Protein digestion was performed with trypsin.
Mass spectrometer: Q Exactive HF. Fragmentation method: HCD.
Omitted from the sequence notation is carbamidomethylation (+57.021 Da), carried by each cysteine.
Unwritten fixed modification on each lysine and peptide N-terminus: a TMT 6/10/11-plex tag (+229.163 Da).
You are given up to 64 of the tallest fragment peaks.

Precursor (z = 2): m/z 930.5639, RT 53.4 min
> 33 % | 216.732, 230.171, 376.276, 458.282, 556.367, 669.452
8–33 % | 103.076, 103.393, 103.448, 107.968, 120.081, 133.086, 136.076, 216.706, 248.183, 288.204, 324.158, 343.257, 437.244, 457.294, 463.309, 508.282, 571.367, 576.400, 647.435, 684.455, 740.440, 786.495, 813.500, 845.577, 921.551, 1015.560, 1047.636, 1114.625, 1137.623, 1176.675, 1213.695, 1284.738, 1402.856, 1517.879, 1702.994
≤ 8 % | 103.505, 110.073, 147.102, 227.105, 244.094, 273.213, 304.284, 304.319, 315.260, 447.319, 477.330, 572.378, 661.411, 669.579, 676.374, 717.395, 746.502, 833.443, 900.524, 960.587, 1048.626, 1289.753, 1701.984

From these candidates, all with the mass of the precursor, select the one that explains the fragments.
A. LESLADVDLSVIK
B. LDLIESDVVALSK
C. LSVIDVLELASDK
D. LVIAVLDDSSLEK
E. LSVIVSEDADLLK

B; LDLIESDVVALSK. Matched fragment ions of the b and y series: 3 for A, 22 for B, 3 for C, 3 for D and 3 for E.

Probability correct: 99%
What each peak is: whole tag (230.171), a_1 (315.260), b_1 (343.257), y_1 (376.276), b_2 (458.282), y_2 (463.309), b_3 (571.367), y_3 (576.400), y_4 (647.435), b_4 (684.455), y_5 (746.502), b_5 (813.500), y_6 (845.577), b_6 (900.524), precursor-18^2 (921.551), y_7 (960.587), b_7 (1015.560), y_8 (1047.636), b_8 (1114.625), y_9 (1176.675), b_9 (1213.695), b_10 (1284.738), y_10 (1289.753), y_11 (1402.856), y_12 (1517.879)